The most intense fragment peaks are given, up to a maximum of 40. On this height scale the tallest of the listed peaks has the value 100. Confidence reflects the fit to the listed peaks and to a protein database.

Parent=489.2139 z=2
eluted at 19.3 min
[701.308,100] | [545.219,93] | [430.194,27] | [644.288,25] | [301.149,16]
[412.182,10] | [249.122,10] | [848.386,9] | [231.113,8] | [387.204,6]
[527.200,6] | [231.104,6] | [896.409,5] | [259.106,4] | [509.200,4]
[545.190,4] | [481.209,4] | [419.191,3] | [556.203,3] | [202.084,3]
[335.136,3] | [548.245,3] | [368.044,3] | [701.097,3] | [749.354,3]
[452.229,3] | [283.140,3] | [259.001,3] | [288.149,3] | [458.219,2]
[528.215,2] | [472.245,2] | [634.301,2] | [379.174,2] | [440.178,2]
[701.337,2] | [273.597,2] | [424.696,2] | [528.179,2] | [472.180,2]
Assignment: EFGVDEN[Ammonia-loss]GK (0.75)
Annotation:
- 249.122: a2
- 259.106: b2-H2O
- 283.140: y3-H2O
- 301.149: y3
- 412.182: y4-H2O
- 419.191: int(FGVD)
- 424.696: y8++
- 430.194: y4
- 527.200: y5-H2O
- 545.219: y5
- 548.245: b5
- 644.288: y6
- 701.308: y7
- 848.386: y8

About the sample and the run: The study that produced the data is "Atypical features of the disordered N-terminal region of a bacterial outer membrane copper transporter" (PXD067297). The material is from Caulobacter vibrioides NA1000. The sample: strain: NA1000; medium: PYE. Enzyme: trypsin. Acquisition was done on timsTOF Pro.